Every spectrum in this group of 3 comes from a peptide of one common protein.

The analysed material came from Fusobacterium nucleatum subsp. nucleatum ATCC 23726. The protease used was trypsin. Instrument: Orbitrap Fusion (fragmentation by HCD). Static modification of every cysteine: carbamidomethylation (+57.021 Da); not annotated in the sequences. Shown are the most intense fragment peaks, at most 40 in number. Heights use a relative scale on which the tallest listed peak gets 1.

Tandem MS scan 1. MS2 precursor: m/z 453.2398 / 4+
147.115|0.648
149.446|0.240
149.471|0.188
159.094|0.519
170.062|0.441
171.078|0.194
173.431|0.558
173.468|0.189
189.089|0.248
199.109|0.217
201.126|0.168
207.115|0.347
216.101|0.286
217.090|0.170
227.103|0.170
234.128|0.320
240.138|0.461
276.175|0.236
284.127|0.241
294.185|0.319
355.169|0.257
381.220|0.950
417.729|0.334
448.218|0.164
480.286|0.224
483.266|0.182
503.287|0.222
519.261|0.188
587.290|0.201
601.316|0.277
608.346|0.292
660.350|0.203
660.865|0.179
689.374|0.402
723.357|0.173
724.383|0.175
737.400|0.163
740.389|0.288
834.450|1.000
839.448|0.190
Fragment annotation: y1 147.115 | b2 216.101 | y2-H2O 276.175 | internal-PEG 284.127 | y2 294.185 | y3 381.220 | y8++ 417.729 | y4 480.286 | y13+++ 483.266 | internal-NFKE 519.261 | y6 608.346 | y12++ 660.350 | y13++ 724.383 | y7 737.400 | y8 834.450
Peptide candidates:
1) TNFKEVEKPEGAVSFK (confidence 0.99)

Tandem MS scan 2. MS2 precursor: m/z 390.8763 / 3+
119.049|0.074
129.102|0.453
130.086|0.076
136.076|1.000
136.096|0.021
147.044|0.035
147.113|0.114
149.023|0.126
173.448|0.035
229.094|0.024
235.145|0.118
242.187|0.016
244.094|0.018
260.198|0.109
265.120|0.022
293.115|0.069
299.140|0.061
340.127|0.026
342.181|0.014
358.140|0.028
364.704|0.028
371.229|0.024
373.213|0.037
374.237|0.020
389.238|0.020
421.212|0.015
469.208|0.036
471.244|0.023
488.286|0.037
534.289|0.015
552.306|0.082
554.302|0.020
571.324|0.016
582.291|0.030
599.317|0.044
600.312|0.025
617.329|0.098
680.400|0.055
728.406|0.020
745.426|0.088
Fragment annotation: y1-H2O 129.102 | y1-NH3 130.086 | Imm-Y 136.076 | y1 147.113 | internal-NN 229.094 | y2-H2O 242.187 | internal-EN 244.094 | y2 260.198 | a2 299.140 | internal-ENN-H2O 340.127 | b5++ 342.181 | internal-ENN 358.140 | y6-NH3++ 364.704 | y6++ 373.213 | y3 374.237 | y4 488.286 | b4 554.302 | y5-H2O 599.317 | y5-NH3 600.312 | y5 617.329 | y6-NH3 728.406 | y6 745.426
Peptide candidates:
1) YYVKENNLK (confidence 0.99)

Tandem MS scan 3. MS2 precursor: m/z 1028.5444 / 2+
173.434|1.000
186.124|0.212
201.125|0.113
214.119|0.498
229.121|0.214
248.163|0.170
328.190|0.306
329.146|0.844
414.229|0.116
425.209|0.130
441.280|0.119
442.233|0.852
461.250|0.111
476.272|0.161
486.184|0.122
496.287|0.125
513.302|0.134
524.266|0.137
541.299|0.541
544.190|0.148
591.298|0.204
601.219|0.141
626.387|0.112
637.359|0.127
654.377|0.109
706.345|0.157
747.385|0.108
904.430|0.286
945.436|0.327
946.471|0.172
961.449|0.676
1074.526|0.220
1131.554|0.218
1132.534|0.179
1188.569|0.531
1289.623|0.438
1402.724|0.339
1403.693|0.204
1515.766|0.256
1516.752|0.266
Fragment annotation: a2 186.124 | b2 214.119 | y2 248.163 | b3 329.146 | b4-NH3 425.209 | b4 442.233 | y4 476.272 | a5 513.302 | b5-NH3 524.266 | b5 541.299 | internal-PTDDD 544.190 | y5 591.298 | a6 626.387 | b6-NH3 637.359 | b6 654.377 | y8 904.430 | y9 961.449 | y10 1074.526 | y11 1131.554 | y12 1188.569 | y13 1289.623 | y14 1402.724 | y15 1515.766
Peptide candidates:
1) NVDLVILTGGLGPTDDDITK (confidence 0.99)

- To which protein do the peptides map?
  CinA-like protein (FN1929, Q8RHR9).

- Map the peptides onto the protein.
  NVDLVILTGGLGPTDDDITK (59-78), TNFKEVEKPEGAVSFK (112-127), YYVKENNLK (161-169).

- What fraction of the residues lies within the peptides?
  45 of 402 residues (11%).